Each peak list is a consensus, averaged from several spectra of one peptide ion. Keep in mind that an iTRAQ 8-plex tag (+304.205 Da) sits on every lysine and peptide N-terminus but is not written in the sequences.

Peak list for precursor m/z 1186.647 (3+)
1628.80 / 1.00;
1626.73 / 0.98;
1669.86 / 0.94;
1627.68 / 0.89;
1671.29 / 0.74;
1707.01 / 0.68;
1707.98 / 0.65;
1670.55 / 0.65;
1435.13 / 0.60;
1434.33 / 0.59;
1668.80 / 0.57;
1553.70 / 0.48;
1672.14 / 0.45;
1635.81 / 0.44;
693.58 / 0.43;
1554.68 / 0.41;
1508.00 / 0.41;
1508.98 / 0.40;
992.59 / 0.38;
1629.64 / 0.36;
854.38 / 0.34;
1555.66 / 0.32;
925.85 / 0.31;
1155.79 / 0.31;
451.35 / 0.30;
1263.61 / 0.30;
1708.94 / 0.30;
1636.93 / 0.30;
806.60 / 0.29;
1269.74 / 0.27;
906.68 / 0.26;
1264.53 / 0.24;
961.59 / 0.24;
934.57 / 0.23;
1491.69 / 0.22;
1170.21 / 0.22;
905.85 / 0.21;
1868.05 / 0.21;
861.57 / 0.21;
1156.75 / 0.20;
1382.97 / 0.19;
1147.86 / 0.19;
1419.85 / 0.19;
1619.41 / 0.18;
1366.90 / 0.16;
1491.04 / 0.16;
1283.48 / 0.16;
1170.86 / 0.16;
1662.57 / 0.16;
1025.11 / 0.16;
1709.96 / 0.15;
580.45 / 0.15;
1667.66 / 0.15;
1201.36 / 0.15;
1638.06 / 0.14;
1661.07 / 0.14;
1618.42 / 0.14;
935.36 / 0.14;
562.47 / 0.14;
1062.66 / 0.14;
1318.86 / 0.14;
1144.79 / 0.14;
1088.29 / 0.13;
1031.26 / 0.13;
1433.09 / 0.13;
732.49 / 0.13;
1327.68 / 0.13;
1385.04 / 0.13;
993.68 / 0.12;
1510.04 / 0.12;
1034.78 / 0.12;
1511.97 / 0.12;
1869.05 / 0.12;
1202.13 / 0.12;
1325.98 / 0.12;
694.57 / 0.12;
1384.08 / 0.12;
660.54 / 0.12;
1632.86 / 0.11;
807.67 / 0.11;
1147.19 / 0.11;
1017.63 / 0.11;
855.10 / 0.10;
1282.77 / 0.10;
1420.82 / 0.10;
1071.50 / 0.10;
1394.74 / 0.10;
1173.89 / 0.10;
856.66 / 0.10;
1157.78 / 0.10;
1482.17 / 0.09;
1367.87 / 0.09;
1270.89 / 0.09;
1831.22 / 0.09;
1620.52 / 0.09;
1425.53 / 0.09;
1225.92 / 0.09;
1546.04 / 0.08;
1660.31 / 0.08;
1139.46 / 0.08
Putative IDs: {"LLEPVYM[+15.9949]VEIQ[+0.9840]APEGALGGIYSVLNQ[+0.9840]K": 0.75, "LLEPVYM[+15.9949]VEIQ[+0.9840]APEGALGGIYSVLN[+0.9840]QK": 0.15}
Localization is not certain.
Fragment assignments (best match):
451.35  y1
580.45  y2
906.68  y5
1269.74  y8
925.85  y15++
961.59  y16++
1147.19  y19++
660.54  b3
856.66  b5
1394.74  b9
1508.00  b10
1088.29  b17++
1283.48  b21++
1433.09  b24++
562.47  y2-H2O
1270.89  y8 isotope
1508.98  b10 isotope

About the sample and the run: This one is from Arabidopsis thaliana. MS/MS fragmentation: CID. Fragment m/z values are accurate only to about 0.5.